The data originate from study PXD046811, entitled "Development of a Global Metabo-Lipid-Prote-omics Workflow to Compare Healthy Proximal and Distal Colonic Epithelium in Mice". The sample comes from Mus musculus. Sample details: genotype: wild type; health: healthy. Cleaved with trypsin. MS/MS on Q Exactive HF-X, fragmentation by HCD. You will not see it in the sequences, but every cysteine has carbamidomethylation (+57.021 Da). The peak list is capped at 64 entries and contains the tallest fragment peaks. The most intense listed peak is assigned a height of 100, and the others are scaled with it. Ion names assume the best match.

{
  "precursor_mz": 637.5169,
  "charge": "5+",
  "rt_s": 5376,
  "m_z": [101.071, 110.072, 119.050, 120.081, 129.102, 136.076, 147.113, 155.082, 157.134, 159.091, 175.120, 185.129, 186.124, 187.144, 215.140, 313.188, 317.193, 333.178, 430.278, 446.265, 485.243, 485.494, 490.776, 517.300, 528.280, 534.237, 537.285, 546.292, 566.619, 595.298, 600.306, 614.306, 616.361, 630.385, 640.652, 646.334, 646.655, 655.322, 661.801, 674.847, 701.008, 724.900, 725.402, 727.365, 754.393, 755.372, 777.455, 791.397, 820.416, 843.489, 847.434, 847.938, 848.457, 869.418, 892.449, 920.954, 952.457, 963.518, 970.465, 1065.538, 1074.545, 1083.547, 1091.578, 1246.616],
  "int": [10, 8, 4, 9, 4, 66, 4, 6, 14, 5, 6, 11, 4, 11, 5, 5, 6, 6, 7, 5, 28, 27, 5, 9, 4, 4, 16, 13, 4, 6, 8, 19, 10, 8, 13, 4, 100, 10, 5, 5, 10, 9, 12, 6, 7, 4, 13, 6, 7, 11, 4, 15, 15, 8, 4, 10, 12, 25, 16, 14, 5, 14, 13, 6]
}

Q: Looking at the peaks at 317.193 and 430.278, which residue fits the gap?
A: With a residue mass of 113.084, leucine or isoleucine (L/I) matches the gap of 113.085.

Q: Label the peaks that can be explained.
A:
y1	175.120
y3	317.193
y4	430.278
y5	616.361
y8	843.489
y9++	490.776
y12++	646.334
y13++	674.847
y16++	820.416
y18++	892.449
y18+++	595.298
y19++	920.954
y19+++	614.306
y20+++	646.655
y21+++	701.008
b6	655.322
b7	754.393
b8	869.418
b9	970.465
b10	1083.547
b11	1246.616
y9-NH3	963.518
b9-H2O	952.457
b10-H2O	1065.538
internal PG	155.082
internal TL-CO	187.144
internal TL	215.140
H immonium	110.072
F immonium	120.081
Y immonium	136.076
W immonium	159.091

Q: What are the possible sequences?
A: GDVFHVVDTLYPGSGPGHGHSSHGGLWLAAR 0.99
Further peaks fit a co-eluting peptide: ALQDAFLAIDAK/2 at m/z 638.35, with y1 147.113, b2 185.129, b3 313.188, y3 333.178, y4 446.265, y5 517.300, y6 630.385, y7 777.455, y10 1091.578